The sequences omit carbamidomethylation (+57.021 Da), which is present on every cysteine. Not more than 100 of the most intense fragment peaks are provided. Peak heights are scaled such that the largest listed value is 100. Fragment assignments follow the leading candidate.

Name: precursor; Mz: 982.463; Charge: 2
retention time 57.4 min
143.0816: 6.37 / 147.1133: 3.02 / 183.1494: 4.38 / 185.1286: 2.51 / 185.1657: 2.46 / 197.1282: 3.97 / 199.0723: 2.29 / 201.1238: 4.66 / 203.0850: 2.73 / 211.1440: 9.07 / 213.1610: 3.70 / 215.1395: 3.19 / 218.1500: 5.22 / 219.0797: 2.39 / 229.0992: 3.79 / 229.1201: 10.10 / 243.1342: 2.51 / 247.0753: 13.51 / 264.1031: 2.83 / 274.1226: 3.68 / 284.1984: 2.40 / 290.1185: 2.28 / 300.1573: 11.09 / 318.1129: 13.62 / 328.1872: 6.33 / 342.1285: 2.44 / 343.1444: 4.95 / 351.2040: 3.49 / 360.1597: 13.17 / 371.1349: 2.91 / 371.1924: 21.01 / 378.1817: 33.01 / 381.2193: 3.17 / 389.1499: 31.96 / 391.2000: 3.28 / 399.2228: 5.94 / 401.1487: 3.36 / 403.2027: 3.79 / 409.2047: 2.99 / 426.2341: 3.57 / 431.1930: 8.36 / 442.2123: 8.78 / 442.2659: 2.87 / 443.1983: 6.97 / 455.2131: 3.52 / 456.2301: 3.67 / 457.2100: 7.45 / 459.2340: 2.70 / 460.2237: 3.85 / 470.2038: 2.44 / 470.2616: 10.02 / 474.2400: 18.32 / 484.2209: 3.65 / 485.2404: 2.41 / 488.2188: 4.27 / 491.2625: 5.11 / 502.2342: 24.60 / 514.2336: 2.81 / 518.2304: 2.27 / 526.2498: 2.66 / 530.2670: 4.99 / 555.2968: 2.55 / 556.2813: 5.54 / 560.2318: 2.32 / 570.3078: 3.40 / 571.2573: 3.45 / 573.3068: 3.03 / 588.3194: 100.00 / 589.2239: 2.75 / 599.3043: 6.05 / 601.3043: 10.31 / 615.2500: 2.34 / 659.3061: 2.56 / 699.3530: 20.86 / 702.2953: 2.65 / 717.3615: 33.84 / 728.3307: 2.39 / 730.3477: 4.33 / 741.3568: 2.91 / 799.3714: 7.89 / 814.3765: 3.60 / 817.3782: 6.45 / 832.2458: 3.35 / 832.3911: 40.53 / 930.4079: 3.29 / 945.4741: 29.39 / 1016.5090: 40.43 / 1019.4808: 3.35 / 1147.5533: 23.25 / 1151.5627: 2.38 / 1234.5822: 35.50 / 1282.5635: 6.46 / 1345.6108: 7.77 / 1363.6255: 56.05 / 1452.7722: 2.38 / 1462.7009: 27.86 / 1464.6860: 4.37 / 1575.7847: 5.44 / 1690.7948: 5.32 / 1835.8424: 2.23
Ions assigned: 588.3194 [y5], 1363.6255 [y12], 832.3911 [y7], 1016.5090 [y9], 1234.5822 [y11], 717.3615 [y6], 378.1817 [y3], 389.1499 [b4], 945.4741 [y8], 1462.7009 [y13], 502.2342 [b5], 1147.5533 [y10], 699.3530 [y6-H2O], 474.2400 [y4-NH3], 318.1129 [internal-AMD], 247.0753 [internal-MD], 360.1597 [internal-MDL], 300.1573 [internal-AID], 601.3043 [b6], 229.1201 [internal-DL], 211.1440 [internal-PL], 442.2123 [internal-PLCA], 799.3714 [b8-H2O], 1345.6108 [y12-H2O], 817.3782 [b8], 143.0816 [b2], 328.1872 [internal-DLV], 1575.7847 [y14], 1690.7948 [y15], 218.1500 [y2], 491.2625 [y4], 201.1238 [y2-NH3], 183.1494 [internal-PL-CO], 730.3477 [b7], 403.2027 [internal-SMAI], 213.1610 [internal-LV], 274.1226 [b3], 484.2209 [b5-H2O], 814.3765 [y7-H2O], 455.2131 [internal-IDEP], 930.4079 [b9-H2O], 573.3068 [a6], 147.1133 [y1], 371.1349 [b4-H2O], 203.0850 [internal-AM], 185.1286 [internal-AI], 185.1657 [internal-LV-CO], 342.1285 [internal-DEP], 219.0797 [internal-SM], 290.1185 [internal-SMA]
ID: AAMDLVESMAIDEPLCAK, 99%
Modifications: only the fixed ones; Formula: C82H138N20O29S3; Calculated monoisotopic mass: 1962.9101 Da; Explained intensity: 78%; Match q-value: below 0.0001; Neutral mass: 1962.911 Da

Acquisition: Species: Fusarium graminearum. The sample: extract: stress granule-enriched fraction. The protease here was trypsin. The data come from Q Exactive.